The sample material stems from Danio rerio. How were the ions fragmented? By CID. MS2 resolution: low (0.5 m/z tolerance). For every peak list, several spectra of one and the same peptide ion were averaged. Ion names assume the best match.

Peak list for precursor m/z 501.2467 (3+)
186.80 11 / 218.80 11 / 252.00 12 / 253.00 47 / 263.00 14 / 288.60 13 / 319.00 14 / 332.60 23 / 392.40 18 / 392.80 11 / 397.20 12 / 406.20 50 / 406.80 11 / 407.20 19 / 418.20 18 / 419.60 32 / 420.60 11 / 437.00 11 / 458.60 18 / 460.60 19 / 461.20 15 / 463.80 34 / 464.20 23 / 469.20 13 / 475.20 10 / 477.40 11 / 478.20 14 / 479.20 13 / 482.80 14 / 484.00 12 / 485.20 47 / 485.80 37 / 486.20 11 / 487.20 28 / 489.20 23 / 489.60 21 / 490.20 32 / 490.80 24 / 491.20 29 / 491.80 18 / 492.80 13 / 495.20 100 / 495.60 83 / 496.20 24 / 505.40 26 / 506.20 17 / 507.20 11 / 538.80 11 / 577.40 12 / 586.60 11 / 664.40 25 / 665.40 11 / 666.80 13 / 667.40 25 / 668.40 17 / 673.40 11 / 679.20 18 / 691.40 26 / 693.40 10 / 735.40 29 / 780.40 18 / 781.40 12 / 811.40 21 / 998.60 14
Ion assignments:
505.40 y4
691.40 y6
419.60 y7^2+
478.20 b4
664.40 b5
811.40 b6
406.20 b6^2+
490.20 b8-H2O^2+
463.80 b7^2+ or y11^3+
495.20 p-H2O^3+
665.40 b5 M+1
First choice: LHQVWFDAPTC[+57.0215]K (90%)
Mods: carbamidomethylation on C11 | Calculated monoisotopic mass: 1500.7184 Da | Explained intensity: 27% | Backbone bonds with an ion: 4 of 11 | Residues whose order the peaks leave open: L1-V4, D7-A8, P9-K12